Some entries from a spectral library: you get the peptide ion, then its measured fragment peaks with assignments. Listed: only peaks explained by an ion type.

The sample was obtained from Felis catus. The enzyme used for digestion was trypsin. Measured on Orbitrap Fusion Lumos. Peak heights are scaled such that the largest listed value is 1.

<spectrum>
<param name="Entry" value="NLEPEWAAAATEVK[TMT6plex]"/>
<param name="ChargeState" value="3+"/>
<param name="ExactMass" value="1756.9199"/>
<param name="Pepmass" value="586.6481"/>
<masses>102.054 115.086 143.081 159.091 199.107 200.138 203.102 211.107 226.118 227.102 228.133 230.169 231.096 244.129 258.123 329.159 340.148 357.175 376.274 379.732 413.180 450.771 475.342 484.217 555.254 604.383 626.291 687.419 705.430 758.457 769.346 776.467 823.358 829.494 840.383 847.504 893.411 894.396 900.531 911.425 918.540 971.564 989.577 1175.650</masses>
<heights>0.14 0.04 0.06 0.12 0.06 0.49 0.05 0.18 0.05 0.24 0.36 0.20 0.10 0.04 0.03 0.05 0.05 0.27 0.99 0.06 0.22 0.03 1.00 0.14 0.12 0.47 0.11 0.03 0.44 0.18 0.05 0.26 0.04 0.13 0.11 0.17 0.03 0.04 0.12 0.04 0.12 0.08 0.07 0.03</heights>
<ion>"immonium E" "internal AA-CO" "internal AA" "immonium W" "internal EP-CO" "a_2" "internal TE-CO" "b_2-NH3" "internal AAT-H2O" "internal EP" "b_2" "whole tag" "internal TE" "internal AAT" "internal WA" "internal WAA" "b_3-NH3" "b_3" "y_1" "y_5-H2O^2" "internal PEW" "y_7-H2O^2" "y_2" "internal PEWA" "internal PEWAA" "y_3" "internal PEWAAA" "y_4-H2O" "y_4" "y_5-H2O" "b_6" "y_5" "b_7-NH3" "y_6-H2O" "b_7" "y_6" "b_8-H2O" "b_8-NH3" "y_7-H2O" "b_8" "y_7" "y_8-H2O" "y_8" "y_9"</ion>
</spectrum>
Conf.: 99%

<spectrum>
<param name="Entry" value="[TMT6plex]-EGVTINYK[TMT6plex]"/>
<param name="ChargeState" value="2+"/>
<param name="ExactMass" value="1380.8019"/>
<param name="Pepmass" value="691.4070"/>
<masses>136.075 230.169 331.217 359.212 376.275 416.233 487.306 515.302 539.338 588.354 616.350 653.381 682.400 682.894 729.430 766.464 843.475 867.511 978.550 1006.539 1023.599</masses>
<heights>0.09 1.00 0.21 0.23 0.47 0.19 0.21 0.34 0.16 0.08 0.32 0.51 0.14 0.11 0.24 0.23 0.13 0.43 0.10 0.18 0.21</heights>
<ion>"immonium Y" "whole tag" "a_1" "b_1" "y_1" "b_2" "a_3" "b_3" "y_2" "a_4" "b_4" "y_3" "precursor-H2O^2" "precursor-NH3^2" "b_5" "y_4" "b_6" "y_5" "a_7" "b_7" "y_7"</ion>
</spectrum>
Conf.: 99%

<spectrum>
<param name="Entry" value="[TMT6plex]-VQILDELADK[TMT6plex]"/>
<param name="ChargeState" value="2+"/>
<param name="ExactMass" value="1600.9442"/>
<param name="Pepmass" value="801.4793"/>
<masses>101.071 230.170 243.133 301.243 314.170 329.238 376.276 429.301 457.297 491.304 542.387 562.339 570.381 675.422 683.463 798.493 804.465 919.493 927.535 1032.578 1040.621 1111.659 1145.661 1226.682 1256.696 1273.723</masses>
<heights>0.08 0.80 0.05 0.17 0.10 0.20 1.00 0.05 0.34 0.11 0.05 0.10 0.19 0.11 0.13 0.31 0.14 0.20 0.18 0.23 0.14 0.10 0.10 0.16 0.06 0.12</heights>
<ion>"immonium Q" "whole tag" "internal EL" "a_1" "internal ELA" "b_1" "y_1" "a_2" "b_2" "y_2" "a_3" "y_3" "b_3" "y_4" "b_4" "b_5" "y_5" "y_6" "b_6" "y_7" "b_7" "b_8" "y_8" "b_9" "y_9-NH3" "y_9"</ion>
</spectrum>
Conf.: 99%

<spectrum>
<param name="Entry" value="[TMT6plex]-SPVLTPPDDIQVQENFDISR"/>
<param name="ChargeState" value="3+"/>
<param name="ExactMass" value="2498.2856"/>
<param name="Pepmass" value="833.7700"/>
<masses>101.071 120.080 175.119 197.127 213.086 230.170 262.151 310.139 317.202 328.113 375.234 425.166 485.327 490.261 513.322 538.250 569.254 598.412 626.406 637.329 666.307 699.459 709.443 727.453 751.371 878.414 880.412 886.923 990.461 991.445 1008.470 1036.582 1107.537 1151.610 1217.587 1218.570 1235.596 1264.689 1463.712 1675.779</masses>
<heights>0.04 0.05 0.14 0.04 0.04 0.16 0.11 0.05 0.23 0.14 0.20 0.54 0.10 0.08 0.33 0.09 0.04 0.10 0.66 0.06 0.23 0.12 0.22 1.00 0.20 0.05 0.27 0.13 0.05 0.17 0.41 0.04 0.34 0.20 0.06 0.09 0.20 0.07 0.05 0.04</heights>
<ion>"immonium Q" "immonium F" "y_1" "internal PV" "internal PD" "whole tag" "y_2" "internal PPD" "b_1" "internal PDD" "y_3" "internal PPDD" "a_3" "y_4" "b_3" "internal PPDDI" "internal PDDIQ" "a_4" "b_4" "y_5" "internal PPDDIQ" "a_5" "b_5-H2O" "b_5" "y_6" "y_15-NH3^2" "y_7" "y_15^2" "y_8-H2O" "y_8-NH3" "y_8" "b_8" "y_9" "b_9" "y_10-H2O" "y_10-NH3" "y_10" "b_10" "y_12" "y_14"</ion>
</spectrum>
Conf.: 99%

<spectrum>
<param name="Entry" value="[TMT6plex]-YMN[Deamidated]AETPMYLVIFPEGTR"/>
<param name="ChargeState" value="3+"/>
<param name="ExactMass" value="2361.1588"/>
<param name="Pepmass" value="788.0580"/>
<masses>102.055 120.080 136.075 175.118 201.105 227.102 229.100 230.169 333.189 524.270 542.258 559.283 639.299 706.349 819.434 839.377 918.502 922.414 940.428 1031.587 1168.517 1331.582</masses>
<heights>0.16 0.58 0.91 0.30 0.14 0.15 0.21 0.84 0.21 0.13 0.23 0.45 0.50 0.72 1.00 0.37 0.60 0.61 0.73 0.41 0.92 0.22</heights>
<ion>"immonium E" "immonium F" "immonium Y" "y_1" "internal PM-CO" "internal PE" "internal PM" "whole tag" "y_3" "b_2" "y_5-NH3" "y_5" "b_3" "y_6" "y_7" "b_5" "y_8" "b_6-H2O" "b_6" "y_9" "b_8" "b_9"</ion>
</spectrum>
Conf.: 99%

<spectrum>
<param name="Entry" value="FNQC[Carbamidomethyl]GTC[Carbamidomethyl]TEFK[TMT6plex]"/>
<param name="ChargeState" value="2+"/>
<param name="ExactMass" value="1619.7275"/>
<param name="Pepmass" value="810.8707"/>
<masses>101.070 120.080 133.042 218.058 230.169 234.123 243.108 245.091 261.099 262.084 262.117 289.095 301.095 319.105 373.149 376.274 390.176 403.139 523.342 550.206 607.282 634.373 652.384 671.308 735.424 753.432 895.450 896.438 913.462 996.500 1014.509 1053.520 1071.530 1213.553 1214.535 1231.560 1342.590 1359.621</masses>
<heights>0.17 0.69 0.08 0.05 0.29 0.04 0.14 0.13 0.04 0.06 0.42 0.06 0.05 0.09 0.29 0.66 0.19 0.06 1.00 0.08 0.04 0.10 0.58 0.25 0.05 0.81 0.06 0.07 0.76 0.06 0.29 0.15 0.89 0.05 0.07 0.56 0.12 0.06</heights>
<ion>"immonium Q" "immonium F" "immonium C(cam)" "internal C[Carbamidomethyl]G" "whole tag" "a_2" "internal NQ" "b_2-NH3" "internal QC[Carbamidomethyl]-CO" "internal TC[Carbamidomethyl]" "b_2" "internal QC[Carbamidomethyl]" "internal C[Carbamidomethyl]GT-H2O" "internal C[Carbamidomethyl]GT" "b_3-NH3" "y_1" "b_3" "internal NQC[Carbamidomethyl]" "y_2" "b_4" "y_8-H2O^2" "y_3-H2O" "y_3" "y_9-H2O^2" "y_4-H2O" "y_4" "y_5-H2O" "y_5-NH3" "y_5" "y_6-H2O" "y_6" "y_7-H2O" "y_7" "y_8-H2O" "y_8-NH3" "y_8" "y_9-NH3" "y_9"</ion>
</spectrum>
Conf.: 99%